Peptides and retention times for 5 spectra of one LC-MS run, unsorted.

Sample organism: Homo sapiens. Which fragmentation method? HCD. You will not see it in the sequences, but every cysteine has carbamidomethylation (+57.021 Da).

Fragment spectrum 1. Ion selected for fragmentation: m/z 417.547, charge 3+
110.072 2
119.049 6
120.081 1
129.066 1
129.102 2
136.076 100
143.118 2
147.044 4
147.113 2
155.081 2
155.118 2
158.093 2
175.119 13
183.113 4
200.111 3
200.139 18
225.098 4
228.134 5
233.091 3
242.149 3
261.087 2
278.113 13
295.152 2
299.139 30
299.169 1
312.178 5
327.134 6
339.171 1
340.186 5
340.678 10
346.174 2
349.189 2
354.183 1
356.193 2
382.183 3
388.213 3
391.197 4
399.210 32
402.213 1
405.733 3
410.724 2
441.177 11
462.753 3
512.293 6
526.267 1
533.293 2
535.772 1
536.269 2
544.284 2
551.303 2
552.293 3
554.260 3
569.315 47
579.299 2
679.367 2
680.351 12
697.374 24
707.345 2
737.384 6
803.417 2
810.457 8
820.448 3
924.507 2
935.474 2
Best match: YYNLQGISHR [almost certain, 99%]
Ions assigned: H immonium at 110.072; Y immonium at 136.076; y1-NH3 at 158.093; y1 at 175.119; y3 2+ at 200.111; int NL-CO at 200.139; int SH at 225.098; int NL at 228.134; int LQ at 242.149; int YN at 278.113; y2-NH3 at 295.152; a2 at 299.139; int LQG at 299.169; y2 at 312.178; b2 at 327.134; y6-H2O 2+ at 340.186; y6-NH3 2+ at 340.678; y6 2+ at 349.189; int NLQ at 356.193; y3-NH3 at 382.183; int YNL at 391.197; y3 at 399.210; y7 2+ at 405.733; b3 at 441.177; y8 2+ at 462.753; y4 at 512.293; a4 at 526.267; y9-NH3 2+ at 535.772; y9 2+ at 544.284; y5-H2O at 551.303; y5-NH3 at 552.293; b4 at 554.260; y5 at 569.315; y6-H2O at 679.367; y6-NH3 at 680.351; y6 at 697.374; y7 at 810.457; y8 at 924.507
Retention time: 34.6 min

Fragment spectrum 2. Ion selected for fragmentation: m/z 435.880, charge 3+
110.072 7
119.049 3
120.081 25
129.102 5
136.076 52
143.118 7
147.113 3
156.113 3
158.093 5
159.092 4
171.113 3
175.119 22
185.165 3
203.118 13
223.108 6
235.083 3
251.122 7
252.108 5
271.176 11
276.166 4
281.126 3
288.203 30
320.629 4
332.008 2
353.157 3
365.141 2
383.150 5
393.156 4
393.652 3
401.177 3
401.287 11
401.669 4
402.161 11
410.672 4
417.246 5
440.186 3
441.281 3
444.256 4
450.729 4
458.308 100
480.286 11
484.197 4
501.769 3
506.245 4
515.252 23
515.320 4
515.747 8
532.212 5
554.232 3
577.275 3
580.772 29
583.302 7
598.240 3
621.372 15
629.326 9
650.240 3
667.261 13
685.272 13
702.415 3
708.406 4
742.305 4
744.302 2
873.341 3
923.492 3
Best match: MNHTNSYGIIR [highly likely, 90%]
Ions assigned: H immonium at 110.072; Y immonium at 136.076; int GI-CO at 143.118; y1-NH3 at 158.093; int GI at 171.113; y1 at 175.119; int NH at 252.108; y2-NH3 at 271.176; y2 at 288.203; int NHT at 353.157; b3-H2O at 365.141; b3 at 383.150; y3 at 401.287; int HTNS at 440.186; y4-NH3 at 441.281; y4 at 458.308; b4 at 484.197; b5 at 598.240; y5 at 621.372; b6-H2O at 667.261; b6 at 685.272; y6 at 708.406; y8 at 923.492
Retention time: 32.5 min

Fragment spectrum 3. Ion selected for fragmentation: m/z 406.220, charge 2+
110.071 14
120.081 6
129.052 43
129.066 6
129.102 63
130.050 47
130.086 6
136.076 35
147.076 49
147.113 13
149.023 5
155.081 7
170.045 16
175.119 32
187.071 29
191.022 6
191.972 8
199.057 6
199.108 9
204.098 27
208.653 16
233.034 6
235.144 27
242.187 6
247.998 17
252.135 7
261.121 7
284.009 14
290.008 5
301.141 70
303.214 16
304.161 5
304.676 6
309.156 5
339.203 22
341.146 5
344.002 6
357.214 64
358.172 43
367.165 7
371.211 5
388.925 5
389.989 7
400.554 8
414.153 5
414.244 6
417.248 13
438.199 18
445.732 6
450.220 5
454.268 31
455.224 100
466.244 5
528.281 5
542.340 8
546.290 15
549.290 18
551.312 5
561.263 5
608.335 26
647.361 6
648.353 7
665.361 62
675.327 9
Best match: KLDPPGGQ [almost certain, 99%]
Ions assigned: y1-H2O at 129.066; y1-NH3 at 130.050; y1 at 147.076; int PG at 155.081; y2-NH3 at 187.071; y2 at 204.098; b2 at 242.187; int PPG at 252.135; y3 at 261.121; b6 2+ at 304.676; int PPGG at 309.156; b3-H2O at 339.203; y4-NH3 at 341.146; b3 at 357.214; y4 at 358.172; y5-NH3 at 438.199; b4 at 454.268; y5 at 455.224; b6 at 608.335; b7 at 665.361
Retention time: 24.7 min

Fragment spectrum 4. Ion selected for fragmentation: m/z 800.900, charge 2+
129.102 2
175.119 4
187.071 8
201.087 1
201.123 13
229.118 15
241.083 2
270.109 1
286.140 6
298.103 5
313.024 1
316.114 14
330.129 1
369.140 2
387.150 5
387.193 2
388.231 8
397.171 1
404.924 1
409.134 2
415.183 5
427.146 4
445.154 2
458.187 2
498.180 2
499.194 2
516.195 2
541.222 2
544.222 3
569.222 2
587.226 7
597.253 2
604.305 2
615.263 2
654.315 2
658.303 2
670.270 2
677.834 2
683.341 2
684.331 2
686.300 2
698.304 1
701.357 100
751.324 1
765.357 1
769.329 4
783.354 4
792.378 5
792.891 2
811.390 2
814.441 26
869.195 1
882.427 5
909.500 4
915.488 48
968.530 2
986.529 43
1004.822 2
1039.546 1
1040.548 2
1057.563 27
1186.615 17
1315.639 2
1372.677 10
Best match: VEGQ[Deamidated]EAATLPSEGGVR [highly likely, 90%]
Ions assigned: y1 at 175.119; int EG at 187.071; int EA at 201.087; a2 at 201.123; b2 at 229.118; b3 at 286.140; int EGQ[Deamidated]-H2O at 298.103; int EGQ[Deamidated] at 316.114; int Q[Deamidated]EA at 330.129; int GQ[Deamidated]EA at 387.150; y4 at 388.231; b4-H2O at 397.171; b4 at 415.183; int EGQ[Deamidated]E at 445.154; b5 at 544.222; b6-H2O at 597.253; y6 at 604.305; b6 at 615.263; a7 at 658.303; y14-H2O 2+ at 677.834; y7-H2O at 683.341; y7-NH3 at 684.331; b7 at 686.300; y7 at 701.357; b8-H2O at 769.329; precursor-NH3 2+ at 792.378; y8 at 814.441; b9-H2O at 882.427; y9 at 915.488; y10 at 986.529; y11-H2O at 1039.546; y11-NH3 at 1040.548; y11 at 1057.563; y12 at 1186.615; y13 at 1315.639; y14 at 1372.677
Retention time: 34.3 min

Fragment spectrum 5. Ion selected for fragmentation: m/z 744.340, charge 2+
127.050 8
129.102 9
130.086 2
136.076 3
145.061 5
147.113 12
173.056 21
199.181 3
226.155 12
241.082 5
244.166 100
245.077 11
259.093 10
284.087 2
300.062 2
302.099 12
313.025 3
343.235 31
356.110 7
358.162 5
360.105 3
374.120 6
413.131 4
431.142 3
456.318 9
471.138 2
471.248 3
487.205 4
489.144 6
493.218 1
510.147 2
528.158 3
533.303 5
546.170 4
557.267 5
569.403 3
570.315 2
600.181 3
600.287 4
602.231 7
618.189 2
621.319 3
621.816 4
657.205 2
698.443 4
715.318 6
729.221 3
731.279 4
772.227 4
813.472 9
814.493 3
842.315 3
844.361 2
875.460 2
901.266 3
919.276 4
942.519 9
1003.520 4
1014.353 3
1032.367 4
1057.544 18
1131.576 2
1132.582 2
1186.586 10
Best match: GDEEDEDEIIVPK [almost certain, 99%]
Ions assigned: y1-H2O at 129.102; y1-NH3 at 130.086; a2 at 145.061; y1 at 147.113; b2 at 173.056; y2-H2O at 226.155; int EE-H2O at 241.082; y2 at 244.166; int DE at 245.077; int EE at 259.093; b3-H2O at 284.087; b3 at 302.099; y3 at 343.235; int DEE-H2O at 356.110; int DEI at 358.162; int DED at 360.105; int DEE at 374.120; b4-H2O at 413.131; b4 at 431.142; y4 at 456.318; int DEII at 471.248; int EDEI at 487.205; int DEED at 489.144; b5-H2O at 528.158; b5 at 546.170; y5 at 569.403; b6-H2O at 657.205; y6 at 698.443; b7-H2O at 772.227; y7 at 813.472; b8-H2O at 901.266; b8 at 919.276; y8 at 942.519; b9-H2O at 1014.353; b9 at 1032.367; y9 at 1057.544; y10 at 1186.586
Retention time: 38.1 min